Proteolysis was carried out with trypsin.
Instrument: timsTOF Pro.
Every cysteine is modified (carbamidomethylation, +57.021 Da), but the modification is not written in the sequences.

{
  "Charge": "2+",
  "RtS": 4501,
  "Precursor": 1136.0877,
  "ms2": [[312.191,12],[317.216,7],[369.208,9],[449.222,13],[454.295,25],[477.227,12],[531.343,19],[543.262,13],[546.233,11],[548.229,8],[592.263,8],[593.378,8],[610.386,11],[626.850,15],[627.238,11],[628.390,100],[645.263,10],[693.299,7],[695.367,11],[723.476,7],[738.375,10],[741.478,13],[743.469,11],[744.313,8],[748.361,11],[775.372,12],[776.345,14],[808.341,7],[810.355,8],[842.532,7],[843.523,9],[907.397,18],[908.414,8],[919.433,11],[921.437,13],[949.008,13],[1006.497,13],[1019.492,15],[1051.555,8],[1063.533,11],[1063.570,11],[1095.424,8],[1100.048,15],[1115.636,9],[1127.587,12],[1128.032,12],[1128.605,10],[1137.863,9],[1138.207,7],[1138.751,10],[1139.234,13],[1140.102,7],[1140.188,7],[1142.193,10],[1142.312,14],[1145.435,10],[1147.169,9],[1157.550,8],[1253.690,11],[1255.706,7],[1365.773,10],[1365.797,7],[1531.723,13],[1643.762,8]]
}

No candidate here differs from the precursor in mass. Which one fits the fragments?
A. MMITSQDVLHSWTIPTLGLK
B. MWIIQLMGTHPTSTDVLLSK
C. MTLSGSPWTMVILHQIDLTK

Option A. Match counts for b and y ions: 12 for A, 0 for B and 0 for C.

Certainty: near certain
Fragment annotation: y6 (628.390), y5 (531.343), y11^2 (626.850), b9 (1019.492), y7 (741.478), b16^2 (921.437), a4 (449.222), b18^2 (1006.497), b4 (477.227), internal-TIP (312.191), prec-NH3^2 (1127.587), y6-H2O (610.386), b5-H2O (546.233), internal-PTLG (369.208), y10 (1115.636), b14 (1643.762), y7-H2O (723.476), y3 (317.216), y12 (1365.797), y8 (842.532)